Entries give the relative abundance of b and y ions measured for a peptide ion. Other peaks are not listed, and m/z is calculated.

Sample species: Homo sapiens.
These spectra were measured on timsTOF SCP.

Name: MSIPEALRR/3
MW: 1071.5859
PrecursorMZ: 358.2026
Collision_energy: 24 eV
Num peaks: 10
258.174 530 y4++
322.696 486 y5++
371.222 999 y6++
429.217 583 b4+
444.304 88 y3+
471.280 663 y8++
515.341 548 y4+
629.296 318 b6+
644.384 88 y5+
741.437 283 y6+

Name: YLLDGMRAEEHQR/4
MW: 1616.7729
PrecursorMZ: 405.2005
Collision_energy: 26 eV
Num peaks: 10
220.622 999 y3++
277.155 550 b2+
303.178 678 y2+
440.236 284 y3+
463.234 403 y7++
557.265 550 y9++
569.279 202 y4+
614.778 586 y10++
671.320 458 y11++
769.359 367 y6+

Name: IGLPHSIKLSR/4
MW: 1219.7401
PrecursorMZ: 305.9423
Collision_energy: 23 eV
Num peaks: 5
262.151 603 y2+
375.235 81 y3+
503.330 558 y4+
616.414 378 y5+
703.446 999 y6+

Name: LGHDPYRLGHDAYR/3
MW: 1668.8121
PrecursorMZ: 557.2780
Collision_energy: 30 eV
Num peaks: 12
308.172 481 b3+
331.156 999 y5++
409.219 601 y3+
494.260 509 y8++
524.246 351 y4+
575.791 647 y9++
624.318 768 y10++
666.826 490 b12++
681.831 712 y11++
718.327 231 y6+
750.361 712 y12++
839.416 805 b7+

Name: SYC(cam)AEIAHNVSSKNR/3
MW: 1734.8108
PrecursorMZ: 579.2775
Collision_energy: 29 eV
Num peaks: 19
251.103 241 b2+
289.162 171 y2+
411.133 272 b3+
417.257 133 y3+
471.249 653 y8++
482.170 189 b4+
504.289 161 y4+
506.768 84 y9++
563.310 388 y10++
591.321 293 y5+
627.831 304 y11++
663.350 447 y12++
690.389 280 y6+
724.335 196 b13++
743.365 999 y13++
804.432 297 y7+
941.491 115 y8+
1012.528 63 y9+
1125.612 175 y10+

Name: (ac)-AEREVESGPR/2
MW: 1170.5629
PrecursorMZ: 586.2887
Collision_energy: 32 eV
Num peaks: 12
329.193 999 y3+
399.199 455 b3+
416.225 580 y4+
528.241 330 b4+
545.268 428 y5+
627.310 410 b5+
644.336 455 y6+
756.352 98 b6+
773.379 419 y7+
843.384 401 b7+
900.406 794 b8+
997.458 312 b9+

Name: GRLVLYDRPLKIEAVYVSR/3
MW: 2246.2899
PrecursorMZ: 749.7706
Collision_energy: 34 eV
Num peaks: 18
214.130 673 b2+
487.283 821 b8++
524.283 356 y4+
539.366 504 b5+
592.351 999 b10++
623.351 732 y5+
637.877 317 y11++
694.388 386 y6+
715.928 761 y12++
773.441 445 y13++
817.457 623 b7+
823.431 406 y7+
911.515 702 y15++
961.049 554 y16++
973.558 218 b8+
993.580 346 b17++
1037.096 583 b18++
1274.747 336 y11+

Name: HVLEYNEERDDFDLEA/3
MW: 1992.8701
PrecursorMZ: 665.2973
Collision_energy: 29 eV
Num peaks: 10
219.098 349 y2+
479.261 468 b4+
555.241 563 y9++
642.325 309 b5+
700.807 595 b11++
758.315 151 y12++
774.342 222 b12++
831.855 999 b13++
885.410 602 b7+
888.397 309 b14++

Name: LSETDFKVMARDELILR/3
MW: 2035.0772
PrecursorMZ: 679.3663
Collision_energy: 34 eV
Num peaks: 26
201.123 155 b2+
288.203 374 y2+
330.166 451 b3+
401.287 380 y3+
431.214 129 b4+
457.775 793 y7++
493.293 774 y8++
514.371 58 y4+
546.241 354 b5+
558.813 419 y9++
608.348 554 y10++
643.414 477 y5+
672.395 632 y11++
697.343 374 b12++
745.929 999 y12++
758.441 200 y6+
803.443 361 y13++
818.406 232 b14++
821.404 329 b7+
853.967 290 y14++
874.948 232 b15++
918.488 516 y15++
920.472 58 b8+
931.490 400 b16++
962.004 941 y16++
1116.619 71 y9+